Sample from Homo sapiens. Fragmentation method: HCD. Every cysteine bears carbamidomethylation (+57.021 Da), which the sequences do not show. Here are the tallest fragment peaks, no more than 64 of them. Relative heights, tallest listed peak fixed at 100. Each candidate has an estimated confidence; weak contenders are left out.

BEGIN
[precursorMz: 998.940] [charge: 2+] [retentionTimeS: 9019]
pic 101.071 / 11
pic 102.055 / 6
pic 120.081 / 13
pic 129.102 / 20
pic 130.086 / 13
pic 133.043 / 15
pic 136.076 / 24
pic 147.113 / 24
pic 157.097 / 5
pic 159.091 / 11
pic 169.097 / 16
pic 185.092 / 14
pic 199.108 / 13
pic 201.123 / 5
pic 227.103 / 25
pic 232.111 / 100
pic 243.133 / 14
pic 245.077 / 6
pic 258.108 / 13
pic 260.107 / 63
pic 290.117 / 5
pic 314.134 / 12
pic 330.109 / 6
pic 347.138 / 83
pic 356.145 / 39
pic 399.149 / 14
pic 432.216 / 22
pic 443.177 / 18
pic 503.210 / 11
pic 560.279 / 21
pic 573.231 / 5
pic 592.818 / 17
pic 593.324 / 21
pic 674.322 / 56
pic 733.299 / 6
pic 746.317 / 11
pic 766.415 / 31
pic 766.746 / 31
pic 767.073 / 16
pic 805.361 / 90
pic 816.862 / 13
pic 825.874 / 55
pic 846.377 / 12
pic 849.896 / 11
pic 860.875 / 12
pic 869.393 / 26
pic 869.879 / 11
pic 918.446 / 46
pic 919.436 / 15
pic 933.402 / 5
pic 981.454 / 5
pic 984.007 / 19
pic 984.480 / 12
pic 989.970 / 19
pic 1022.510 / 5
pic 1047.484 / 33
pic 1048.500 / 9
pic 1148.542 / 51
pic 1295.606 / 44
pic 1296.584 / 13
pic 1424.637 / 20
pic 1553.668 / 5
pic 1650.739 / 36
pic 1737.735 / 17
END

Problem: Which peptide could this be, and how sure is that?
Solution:
#1 CVSPEEFTEIMNQREQ (prob. 0.99)

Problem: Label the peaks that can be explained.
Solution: 101.071 is imm Q | 102.055 is imm E | 120.081 is imm F | 133.043 is a1 | 157.097 is int. SP-CO | 185.092 is int. SP | 199.108 is int. PE-CO | 227.103 is int. PE | 232.111 is a2 | 243.133 is int. EI | 258.108 is y2-H2O | 260.107 is b2 | 314.134 is int. SPE | 347.138 is b3 | 356.145 is int. PEE | 432.216 is y3 | 443.177 is int. SPEE | 503.210 is int. PEEF | 560.279 is y4 | 573.231 is b5 | 674.322 is y5 | 733.299 is int. PEEFTE | 805.361 is y6 | 816.862 is y13-H2O++ | 825.874 is y13++ | 860.875 is y14-NH3++ | 869.393 is y14++ | 918.446 is y7 | 1047.484 is y8 | 1148.542 is y9 | 1295.606 is y10 | 1424.637 is y11 | 1553.668 is y12 | 1650.739 is y13

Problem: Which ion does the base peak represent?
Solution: Ion: a2. m/z: 232.111. Corresponds to the first 2 residues (CV), charge 1+, minus CO.

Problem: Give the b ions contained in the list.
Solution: b2, b3 and b5.

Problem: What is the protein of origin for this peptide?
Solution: Hydroxymethylglutaryl-CoA synthase, mitochondrial (HMGCS2, P54868), residues 454 to 469.

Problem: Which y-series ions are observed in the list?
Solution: y3, y4, y5, y6, y7, y8, y9, y10, y11, y12, y13 and y14.